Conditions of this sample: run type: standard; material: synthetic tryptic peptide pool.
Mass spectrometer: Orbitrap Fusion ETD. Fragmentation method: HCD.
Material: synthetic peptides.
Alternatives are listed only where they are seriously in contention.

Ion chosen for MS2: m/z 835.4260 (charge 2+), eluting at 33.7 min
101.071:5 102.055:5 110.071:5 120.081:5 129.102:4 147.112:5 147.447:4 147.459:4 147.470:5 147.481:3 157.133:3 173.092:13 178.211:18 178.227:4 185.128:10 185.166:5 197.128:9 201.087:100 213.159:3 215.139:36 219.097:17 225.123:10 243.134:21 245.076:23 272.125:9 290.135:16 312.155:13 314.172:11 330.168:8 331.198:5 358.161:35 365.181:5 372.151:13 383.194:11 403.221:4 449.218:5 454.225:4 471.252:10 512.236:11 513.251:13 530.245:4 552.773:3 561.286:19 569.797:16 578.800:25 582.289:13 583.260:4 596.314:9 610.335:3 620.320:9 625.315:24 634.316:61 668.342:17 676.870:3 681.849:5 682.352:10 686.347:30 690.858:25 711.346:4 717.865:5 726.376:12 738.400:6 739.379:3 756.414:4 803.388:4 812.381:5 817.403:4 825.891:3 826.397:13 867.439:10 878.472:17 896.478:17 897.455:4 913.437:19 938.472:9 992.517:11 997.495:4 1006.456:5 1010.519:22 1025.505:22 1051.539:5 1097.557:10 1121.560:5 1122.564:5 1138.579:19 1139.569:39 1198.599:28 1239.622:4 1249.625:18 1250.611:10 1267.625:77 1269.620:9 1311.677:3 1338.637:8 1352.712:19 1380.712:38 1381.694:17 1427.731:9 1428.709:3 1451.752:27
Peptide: ELSAERPLNEQIAEA
Estimated probability: 99%
Competing matches: n/a
PTMs: none
Calculated mass: 1668.8319 Da
Mass error: +3.3 ppm
Peptide ends: one end was not made by the enzyme
Order not shown by the fragments: E1-L2, A4-E5, P7-L8, E14-A15
Annotated peaks: {"101.07": "imm Q", "102.06": "a1", "157.13": "IA-CO internal", "185.13": "IA internal", "201.09": "y2-H2O", "215.14": "a2", "219.10": "y2", "225.12": "b2-H2O", "243.13": "b2", "272.13": "y3-H2O", "290.14": "y3", "312.16": "b3-H2O", "314.17": "IAE internal", "330.17": "b3", "372.15": "NEQ internal", "383.19": "b4-H2O", "403.22": "y4", "454.23": "PLNE internal", "512.24": "b5-H2O", "530.25": "b5", "561.29": "b10-H2O++", "582.29": "PLNEQ internal", "625.32": "b11-H2O++", "634.32": "b11++", "668.34": "b6-H2O", "681.85": "b12-H2O++", "682.35": "b12-NH3++", "686.35": "b6", "690.86": "b12++", "717.87": "b13-NH3++", "726.38": "b13++", "878.47": "b8-H2O", "896.48": "b8", "992.52": "b9-H2O", "1010.52": "b9", "1121.56": "b10-H2O", "1122.56": "b10-H2O isotope", "1139.57": "b10", "1239.62": "a11", "1249.63": "b11-H2O", "1250.61": "b11-NH3", "1267.63": "b11", "1352.71": "a12", "1380.71": "b12", "1381.69": "b12 isotope", "1427.73": "y13", "1451.75": "b13"}